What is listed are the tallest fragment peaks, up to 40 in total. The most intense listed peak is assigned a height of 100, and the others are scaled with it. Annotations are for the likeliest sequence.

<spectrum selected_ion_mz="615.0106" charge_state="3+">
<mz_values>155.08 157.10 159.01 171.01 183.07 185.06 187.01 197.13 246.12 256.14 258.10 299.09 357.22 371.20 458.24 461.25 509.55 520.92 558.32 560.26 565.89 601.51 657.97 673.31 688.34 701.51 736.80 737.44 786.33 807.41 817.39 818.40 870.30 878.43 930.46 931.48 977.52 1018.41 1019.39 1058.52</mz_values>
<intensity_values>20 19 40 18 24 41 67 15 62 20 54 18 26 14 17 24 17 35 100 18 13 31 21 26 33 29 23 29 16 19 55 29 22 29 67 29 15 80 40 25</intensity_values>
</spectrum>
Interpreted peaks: 155.08 y1, 159.01 a2, 187.01 b2, 256.14 y2, 258.10 b3, 357.22 y3, 371.20 b4, 558.32 y10^2, 601.51 y11^2, 657.97 y12^2, 701.51 y13^2, 736.80 y14^2, 807.41 y7, 878.43 y8, 977.52 y9
Match: GEALASISHVAHVTITTK(+8.01)
Probability: 99%
Molecular formula: C74[13C]6H135N21[15N]2O26
Monoisotopic mass: 1842.0091 Da
Precursor mass error: +0.5 ppm
Share of listed intensity explained: 40%
Source protein: DNA mismatch repair protein Mlh1 (MLH1, P40692)
Species: Homo sapiens
Observed mass: 1842.010 Da

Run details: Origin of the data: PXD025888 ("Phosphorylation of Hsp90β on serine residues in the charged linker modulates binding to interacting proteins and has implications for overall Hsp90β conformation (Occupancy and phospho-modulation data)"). Origin (species): Homo sapiens. The mass spectrometer was Orbitrap Fusion. Fragment m/z values are accurate only to about 0.5.